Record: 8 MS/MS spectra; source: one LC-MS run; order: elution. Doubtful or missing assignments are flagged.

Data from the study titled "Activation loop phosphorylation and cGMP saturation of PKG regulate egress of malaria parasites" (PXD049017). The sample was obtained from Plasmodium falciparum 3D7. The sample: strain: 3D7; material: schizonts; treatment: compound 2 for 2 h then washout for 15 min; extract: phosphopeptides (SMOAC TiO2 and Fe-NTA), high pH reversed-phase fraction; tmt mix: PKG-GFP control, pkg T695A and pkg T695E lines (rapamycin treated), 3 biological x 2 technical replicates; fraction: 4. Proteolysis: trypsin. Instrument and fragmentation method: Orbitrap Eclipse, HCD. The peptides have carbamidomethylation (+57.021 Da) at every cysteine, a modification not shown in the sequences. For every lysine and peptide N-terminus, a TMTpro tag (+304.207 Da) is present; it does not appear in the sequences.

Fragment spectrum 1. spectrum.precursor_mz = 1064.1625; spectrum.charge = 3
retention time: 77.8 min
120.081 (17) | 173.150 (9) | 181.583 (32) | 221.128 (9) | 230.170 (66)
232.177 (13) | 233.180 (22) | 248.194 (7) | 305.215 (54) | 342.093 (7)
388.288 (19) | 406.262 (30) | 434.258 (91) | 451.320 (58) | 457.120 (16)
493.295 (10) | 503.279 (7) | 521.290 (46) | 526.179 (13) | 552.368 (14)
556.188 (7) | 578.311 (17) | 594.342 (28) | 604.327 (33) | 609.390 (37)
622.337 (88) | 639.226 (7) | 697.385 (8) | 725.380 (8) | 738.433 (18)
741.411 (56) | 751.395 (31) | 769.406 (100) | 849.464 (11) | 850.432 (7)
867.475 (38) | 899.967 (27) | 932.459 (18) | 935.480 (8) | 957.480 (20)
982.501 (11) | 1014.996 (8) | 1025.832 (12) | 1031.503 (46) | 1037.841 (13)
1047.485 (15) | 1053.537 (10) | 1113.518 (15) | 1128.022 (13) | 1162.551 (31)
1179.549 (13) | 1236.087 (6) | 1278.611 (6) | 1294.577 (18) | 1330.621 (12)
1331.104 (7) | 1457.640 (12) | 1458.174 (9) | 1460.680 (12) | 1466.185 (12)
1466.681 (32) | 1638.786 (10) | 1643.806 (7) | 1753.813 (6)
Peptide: ESTFPS(+79.97)EDDVTFRQNADEEGTK
Estimated confidence: very strong
Backbone bonds with an ion: 15 of 21
What each peak is:
imm(F)	120.081
intact tag	305.215
a1	406.262
b1	434.258
y1	451.320
a2	493.295
b2-H2O	503.279
b2	521.290
y2	552.368
a3	594.342
b3-H2O	604.327
y3	609.390
b3	622.337
y4	738.433
a4	741.411
b4-H2O	751.395
b4	769.406
y5-H2O	849.464
y12^2	850.432
y5	867.475
y13^2	899.967
b6-H3PO4	935.480
y14^2	957.480
y6	982.501
y15^2	1014.996
precursor-H3PO4^3	1031.503
y7	1053.537
b17-H3PO4^2	1113.518
y18-H3PO4^2	1162.551
b8-H3PO4	1179.549
y19-H3PO4^2	1236.087
y9-NH3	1278.611
b9-H3PO4	1294.577

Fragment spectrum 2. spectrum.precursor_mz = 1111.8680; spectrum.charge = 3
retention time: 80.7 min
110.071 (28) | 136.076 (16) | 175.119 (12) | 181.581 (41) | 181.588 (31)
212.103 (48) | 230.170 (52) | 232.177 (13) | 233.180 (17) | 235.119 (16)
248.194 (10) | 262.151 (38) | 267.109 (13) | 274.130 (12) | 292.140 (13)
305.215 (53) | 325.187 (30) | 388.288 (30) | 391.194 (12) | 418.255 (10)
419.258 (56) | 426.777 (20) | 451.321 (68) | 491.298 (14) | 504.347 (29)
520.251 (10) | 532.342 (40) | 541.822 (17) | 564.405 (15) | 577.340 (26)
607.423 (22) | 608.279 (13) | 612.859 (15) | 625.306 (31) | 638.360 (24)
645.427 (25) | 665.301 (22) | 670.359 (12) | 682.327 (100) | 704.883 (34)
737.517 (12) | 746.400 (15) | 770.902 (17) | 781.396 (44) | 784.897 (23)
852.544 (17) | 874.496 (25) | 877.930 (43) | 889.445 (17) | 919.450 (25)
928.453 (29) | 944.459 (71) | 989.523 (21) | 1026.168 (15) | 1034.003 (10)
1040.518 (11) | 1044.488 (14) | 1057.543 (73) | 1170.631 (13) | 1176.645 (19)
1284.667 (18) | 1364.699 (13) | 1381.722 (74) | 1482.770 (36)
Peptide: KDETAAS(+79.97)DCADTPNILYVGPHQSR
Estimated confidence: strong
Backbone bonds with an ion: 8 of 23
What each peak is:
imm(H)	110.071
imm(Y)	136.076
y1	175.119
y2	262.151
int(GPH)	292.140
intact tag	305.215
int(PNI)	325.187
b2^2	426.777
b3^2	491.298
b4^2	541.822
b5^2	577.340
b6^2	612.859
b8-H3PO4^2	704.883
b1	737.517
b9-H3PO4^2	784.897
b2	852.544
b11-H3PO4^2	877.930
b12-H3PO4^2	928.453
b14-H3PO4^2	1034.003

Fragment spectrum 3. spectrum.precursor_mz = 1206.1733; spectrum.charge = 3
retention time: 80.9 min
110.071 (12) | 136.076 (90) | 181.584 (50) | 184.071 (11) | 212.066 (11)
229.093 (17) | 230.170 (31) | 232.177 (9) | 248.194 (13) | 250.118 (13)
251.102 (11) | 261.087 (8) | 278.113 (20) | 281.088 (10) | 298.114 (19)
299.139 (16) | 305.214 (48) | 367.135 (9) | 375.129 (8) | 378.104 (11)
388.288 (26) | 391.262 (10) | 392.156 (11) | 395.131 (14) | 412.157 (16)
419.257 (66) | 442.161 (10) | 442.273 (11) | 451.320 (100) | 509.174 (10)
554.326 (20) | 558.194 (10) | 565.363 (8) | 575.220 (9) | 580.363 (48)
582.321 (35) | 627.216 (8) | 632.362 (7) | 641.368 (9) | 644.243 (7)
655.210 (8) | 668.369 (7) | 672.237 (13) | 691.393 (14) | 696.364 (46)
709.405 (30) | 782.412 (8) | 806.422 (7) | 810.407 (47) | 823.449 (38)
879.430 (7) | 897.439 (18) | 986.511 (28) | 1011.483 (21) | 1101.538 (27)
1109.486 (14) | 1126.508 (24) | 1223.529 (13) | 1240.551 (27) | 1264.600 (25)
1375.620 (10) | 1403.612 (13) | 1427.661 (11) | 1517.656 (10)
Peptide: NYNNSNDNYNS(+79.97)NNNYYYDYNEEK
Estimated confidence: strong
Alternative assignments: NYNNSNDNYNSNNNY(+79.97)YYDYNEEK (very weak)
The peaks do not settle the modification site.
Backbone bonds with an ion: 18 of 22
What each peak is, taking the likeliest candidate:
imm(Y)	136.076
int(NN)	229.093
int(YN-CO)	250.118
int(YN)	278.113
intact tag	305.214
a1	391.262
int(YNN)	392.156
b1	419.257
int(YYD)	442.161
y1	451.320
a2	554.326
y2	580.363
b2	582.321
a3	668.369
y3-H2O	691.393
b3	696.364
y3	709.405
a4	782.412
y4-NH3	806.422
b4	810.407
y4	823.449
b5-H2O	879.430
b5	897.439
y5	986.511
b6	1011.483
y6	1101.538
b7-NH3	1109.486
b7	1126.508
b8-NH3	1223.529
b8	1240.551
y7	1264.600
a9	1375.620
b9	1403.612
y8	1427.661
b10	1517.656

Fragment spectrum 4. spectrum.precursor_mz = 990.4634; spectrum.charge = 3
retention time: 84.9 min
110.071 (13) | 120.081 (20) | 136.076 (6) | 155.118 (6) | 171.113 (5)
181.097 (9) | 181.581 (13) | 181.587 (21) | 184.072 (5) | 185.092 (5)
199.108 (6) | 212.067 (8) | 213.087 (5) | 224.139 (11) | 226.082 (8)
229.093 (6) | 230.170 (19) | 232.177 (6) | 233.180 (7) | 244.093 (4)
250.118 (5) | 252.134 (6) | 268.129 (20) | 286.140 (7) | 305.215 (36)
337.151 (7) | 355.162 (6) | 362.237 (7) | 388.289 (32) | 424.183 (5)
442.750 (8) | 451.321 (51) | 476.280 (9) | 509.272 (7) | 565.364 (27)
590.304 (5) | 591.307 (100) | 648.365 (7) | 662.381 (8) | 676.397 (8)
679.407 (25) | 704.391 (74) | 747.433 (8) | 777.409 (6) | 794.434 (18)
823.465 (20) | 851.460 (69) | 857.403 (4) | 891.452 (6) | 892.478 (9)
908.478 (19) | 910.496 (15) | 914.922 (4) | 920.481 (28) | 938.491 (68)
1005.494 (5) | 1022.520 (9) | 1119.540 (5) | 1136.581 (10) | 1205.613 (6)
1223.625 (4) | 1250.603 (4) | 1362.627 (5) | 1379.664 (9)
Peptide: GNDLFSPTSSS(+79.97)IENNNNDNNK
Estimated confidence: weak
Alternative assignments: GNDLFSPTSS(+79.97)SIENNNNDNNK (very weak); GNDLFSPTS(+79.97)SSIENNNNDNNK (very weak); GNDLFSPT(+79.97)SSSIENNNNDNNK (very weak)
The peaks do not settle the modification site.
What each peak is, taking the likeliest candidate:
imm(F)	120.081
int(PT-CO)	171.113
int(PT-H2O)	181.097
int(SP)	185.092
int(PT)	199.108
int(EN-H2O)	226.082
int(NN)	229.093
int(EN)	244.093
int(SPT-H2O)	268.129
int(SPT)	286.140
intact tag	305.215
b1	362.237
y1	451.321
b2	476.280
y2	565.364
b3	591.307
y3-NH3	662.381
a4	676.397
y3	679.407
b4	704.391
y4-NH3	777.409
y4	794.434
a5	823.465
b5	851.460
y5-NH3	891.452
y5	908.478
a6	910.496
b6-H2O	920.481
b6	938.491
y6-NH3	1005.494
y6	1022.520
y7-NH3	1119.540
b9-H2O	1205.613
b9	1223.625
y8	1250.603
y9-NH3	1362.627

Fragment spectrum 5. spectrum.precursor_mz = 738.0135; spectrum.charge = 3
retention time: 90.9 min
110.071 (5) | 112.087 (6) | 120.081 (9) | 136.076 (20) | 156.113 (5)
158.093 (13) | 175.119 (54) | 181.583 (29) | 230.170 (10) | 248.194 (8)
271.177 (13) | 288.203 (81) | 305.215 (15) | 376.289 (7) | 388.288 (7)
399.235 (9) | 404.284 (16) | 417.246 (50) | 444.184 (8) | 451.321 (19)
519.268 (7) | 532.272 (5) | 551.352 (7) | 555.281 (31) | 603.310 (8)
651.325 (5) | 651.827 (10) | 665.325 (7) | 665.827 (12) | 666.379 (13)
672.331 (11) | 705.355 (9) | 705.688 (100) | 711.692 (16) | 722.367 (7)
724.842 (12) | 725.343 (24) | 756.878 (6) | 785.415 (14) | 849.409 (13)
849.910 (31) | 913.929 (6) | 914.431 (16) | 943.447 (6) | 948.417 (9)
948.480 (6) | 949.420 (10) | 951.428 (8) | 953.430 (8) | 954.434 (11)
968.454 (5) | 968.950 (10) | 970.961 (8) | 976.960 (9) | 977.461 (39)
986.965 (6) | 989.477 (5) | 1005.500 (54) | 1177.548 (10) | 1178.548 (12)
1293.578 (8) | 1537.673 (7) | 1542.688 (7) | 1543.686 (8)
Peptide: VFDRDGDGYIS(+79.97)ADELR
Estimated confidence: very strong
Backbone bonds with an ion: 10 of 15
What each peak is:
imm(R-NH3)	112.087
imm(F)	120.081
imm(Y)	136.076
y1-NH3	158.093
y1	175.119
y2-NH3	271.177
y2	288.203
intact tag	305.215
a1	376.289
y3-H2O	399.235
b1	404.284
y3	417.246
int(DRDG)	444.184
y4	532.272
b2	551.352
b7^2	555.281
y5	603.310
b9^2	665.325
b3	666.379
y6-H3PO4	672.331
precursor-H3PO4^3	705.355
y13-H3PO4^2	724.842
y7-H3PO4	785.415
b13-H3PO4^2	849.409
b14-H3PO4^2	913.929
y8-H3PO4	948.480
y9-H3PO4	1005.500
y11-H3PO4	1177.548
y11-H3PO4 isotope	1178.548

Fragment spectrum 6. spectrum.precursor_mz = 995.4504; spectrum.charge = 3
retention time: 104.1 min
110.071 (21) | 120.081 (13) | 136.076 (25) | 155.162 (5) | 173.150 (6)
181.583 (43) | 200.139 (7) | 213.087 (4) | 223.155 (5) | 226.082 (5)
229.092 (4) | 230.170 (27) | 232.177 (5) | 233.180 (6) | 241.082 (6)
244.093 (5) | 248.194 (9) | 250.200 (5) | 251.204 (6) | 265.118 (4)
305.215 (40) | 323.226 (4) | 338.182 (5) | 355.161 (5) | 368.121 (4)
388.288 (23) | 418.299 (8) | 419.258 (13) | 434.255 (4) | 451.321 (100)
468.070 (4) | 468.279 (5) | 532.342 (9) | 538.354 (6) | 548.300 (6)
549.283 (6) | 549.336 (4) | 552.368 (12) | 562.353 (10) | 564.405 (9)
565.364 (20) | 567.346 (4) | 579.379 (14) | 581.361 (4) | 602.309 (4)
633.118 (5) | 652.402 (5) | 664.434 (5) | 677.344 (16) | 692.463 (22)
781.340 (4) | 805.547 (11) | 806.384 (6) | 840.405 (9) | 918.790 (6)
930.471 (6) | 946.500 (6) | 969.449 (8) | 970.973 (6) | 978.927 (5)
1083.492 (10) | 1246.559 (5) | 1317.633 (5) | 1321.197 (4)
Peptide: NEEYENYSNNS(+79.97)FS(+79.97)HILQK
Estimated confidence: moderate
Alternative assignments: NEEYENYS(+79.97)NNSFS(+79.97)HILQK (very weak); NEEYENYS(+79.97)NNS(+79.97)FSHILQK (very weak)
The peaks do not settle the modification site.
What each peak is, taking the likeliest candidate:
imm(H)	110.071
imm(F)	120.081
imm(Y)	136.076
int(EN-H2O)	226.082
int(NN)	229.092
int(EN)	244.093
intact tag	305.215
b1	419.258
y1	451.321
b2	548.300
y2-NH3	562.353
y2	579.379
b3	677.344
y3	692.463
y4	805.547
b4	840.405
b5	969.449
b6	1083.492
b7	1246.559

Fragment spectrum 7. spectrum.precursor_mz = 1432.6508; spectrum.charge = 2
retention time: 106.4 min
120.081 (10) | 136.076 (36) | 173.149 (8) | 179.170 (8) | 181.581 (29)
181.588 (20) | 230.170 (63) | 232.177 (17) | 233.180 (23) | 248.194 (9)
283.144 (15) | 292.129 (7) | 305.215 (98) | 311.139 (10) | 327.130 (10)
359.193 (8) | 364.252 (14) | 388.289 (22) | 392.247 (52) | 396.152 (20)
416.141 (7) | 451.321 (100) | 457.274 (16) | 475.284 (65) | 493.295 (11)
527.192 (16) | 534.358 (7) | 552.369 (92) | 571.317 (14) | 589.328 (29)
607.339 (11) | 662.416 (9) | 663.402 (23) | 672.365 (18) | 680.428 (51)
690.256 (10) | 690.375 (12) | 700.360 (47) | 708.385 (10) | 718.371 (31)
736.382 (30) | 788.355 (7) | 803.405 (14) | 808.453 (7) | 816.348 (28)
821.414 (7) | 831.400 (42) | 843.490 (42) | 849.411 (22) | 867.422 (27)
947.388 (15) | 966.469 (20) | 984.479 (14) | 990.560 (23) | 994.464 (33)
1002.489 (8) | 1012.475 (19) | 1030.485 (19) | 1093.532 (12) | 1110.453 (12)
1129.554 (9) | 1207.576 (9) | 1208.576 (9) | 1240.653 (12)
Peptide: ST(+79.97)NEMYVNADDSYFYQTK
Estimated confidence: moderate
Alternative assignments: S(+79.97)TNEMYVNADDSYFYQTK (very weak); STNEMYVNADDS(+79.97)YFYQTK (very weak)
The peaks do not settle the modification site.
What each peak is, taking the likeliest candidate:
imm(F)	120.081
imm(Y)	136.076
int(YF-CO)	283.144
int(YQ)	292.129
intact tag	305.215
int(YF)	311.139
a1	364.252
b1	392.247
int(NADD)	416.141
y1	451.321
b2-H3PO4	475.284
y2-H2O	534.358
y2	552.369
b3-H3PO4	589.328
y3-H2O	662.416
y3-NH3	663.402
y3	680.428
b4-H3PO4	718.371
a4	788.355
b4	816.348
y4	843.490
b5-H3PO4	849.411
b5	947.388
y5	990.560
b6-H3PO4	1012.475
b6	1110.453
y7	1240.653

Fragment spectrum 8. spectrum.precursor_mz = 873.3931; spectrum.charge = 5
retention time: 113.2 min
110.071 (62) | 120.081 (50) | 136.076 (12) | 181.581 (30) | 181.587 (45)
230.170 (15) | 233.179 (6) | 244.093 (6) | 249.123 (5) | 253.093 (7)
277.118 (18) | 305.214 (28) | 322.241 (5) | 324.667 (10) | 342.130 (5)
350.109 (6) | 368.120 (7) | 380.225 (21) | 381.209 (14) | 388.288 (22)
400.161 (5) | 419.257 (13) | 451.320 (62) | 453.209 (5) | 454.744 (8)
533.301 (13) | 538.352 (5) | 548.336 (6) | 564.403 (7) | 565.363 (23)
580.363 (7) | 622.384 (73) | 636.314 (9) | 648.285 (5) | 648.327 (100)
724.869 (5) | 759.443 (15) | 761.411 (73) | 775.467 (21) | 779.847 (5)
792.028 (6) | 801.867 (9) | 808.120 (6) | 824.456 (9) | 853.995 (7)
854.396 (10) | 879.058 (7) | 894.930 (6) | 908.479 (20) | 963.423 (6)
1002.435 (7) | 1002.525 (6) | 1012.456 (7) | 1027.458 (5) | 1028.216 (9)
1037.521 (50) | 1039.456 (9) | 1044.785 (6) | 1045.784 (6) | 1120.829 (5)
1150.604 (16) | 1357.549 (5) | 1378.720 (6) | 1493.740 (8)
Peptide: NNDIFEILDDHFDEDS(+79.97)DRPEDMNSINEHGNK
Estimated confidence: strong
Alternative assignments: NNDIFEILDDHFDEDSDRPEDMNS(+79.97)INEHGNK (very weak)
The peaks do not settle the modification site.
Backbone bonds with an ion: 15 of 30
What each peak is, taking the likeliest candidate:
imm(H)	110.071
imm(F)	120.081
int(NE)	244.093
int(FE-CO)	249.123
int(DH)	253.093
int(FE)	277.118
intact tag	305.214
int(PED)	342.130
int(DDH)	368.120
y4^2	380.225
int(DHF)	400.161
b1	419.257
y1	451.320
b2	533.301
y2-NH3	548.336
y2	565.363
y3	622.384
b3	648.327
y4	759.443
b4	761.411
y13^2	894.930
b5	908.479
y6	1002.525
b6	1037.521
b7	1150.604
b9	1378.720
b10	1493.740